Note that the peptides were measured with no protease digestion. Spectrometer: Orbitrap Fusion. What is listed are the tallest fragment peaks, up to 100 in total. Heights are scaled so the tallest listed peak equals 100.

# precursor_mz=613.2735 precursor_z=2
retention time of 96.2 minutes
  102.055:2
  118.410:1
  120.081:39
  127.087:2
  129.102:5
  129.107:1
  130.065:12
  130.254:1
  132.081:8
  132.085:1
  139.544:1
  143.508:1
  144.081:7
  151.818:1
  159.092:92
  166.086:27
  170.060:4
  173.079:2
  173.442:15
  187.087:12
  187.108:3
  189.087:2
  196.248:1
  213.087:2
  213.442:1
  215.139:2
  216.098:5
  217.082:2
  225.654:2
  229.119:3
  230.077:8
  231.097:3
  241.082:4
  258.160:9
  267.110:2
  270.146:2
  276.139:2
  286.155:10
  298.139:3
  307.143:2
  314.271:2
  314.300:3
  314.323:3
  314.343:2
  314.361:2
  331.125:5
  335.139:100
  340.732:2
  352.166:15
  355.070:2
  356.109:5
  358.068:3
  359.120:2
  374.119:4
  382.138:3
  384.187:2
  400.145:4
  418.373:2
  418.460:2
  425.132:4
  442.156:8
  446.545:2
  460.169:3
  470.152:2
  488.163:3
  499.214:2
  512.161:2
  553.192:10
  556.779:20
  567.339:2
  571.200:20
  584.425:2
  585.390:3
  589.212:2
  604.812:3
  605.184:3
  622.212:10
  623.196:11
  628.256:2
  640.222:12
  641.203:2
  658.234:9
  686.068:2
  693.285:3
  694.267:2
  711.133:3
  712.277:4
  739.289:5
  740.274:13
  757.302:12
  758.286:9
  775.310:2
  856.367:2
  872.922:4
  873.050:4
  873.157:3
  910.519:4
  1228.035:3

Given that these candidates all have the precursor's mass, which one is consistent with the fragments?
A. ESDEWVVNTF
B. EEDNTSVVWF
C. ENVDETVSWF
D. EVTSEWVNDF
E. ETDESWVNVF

Option B.

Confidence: firm, 99%
Fragment matches: a1+ at 102.06, Imm-F at 120.08, Imm-W at 159.09, y1+ at 166.09, a2+ at 231.10, b2-H2O+ at 241.08, DNT internal at 331.13, y2+ at 352.17, b3-H2O+ at 356.11, EDN internal at 359.12, b3+ at 374.12, a4+ at 460.17, b4-H2O+ at 470.15, b4+ at 488.16, b5-H2O+ at 571.20, b5+ at 589.21, b6-H2O+ at 658.23, b7-H2O+ at 757.30, b7-NH3+ at 758.29, b7+ at 775.31, b8-H2O+ at 856.37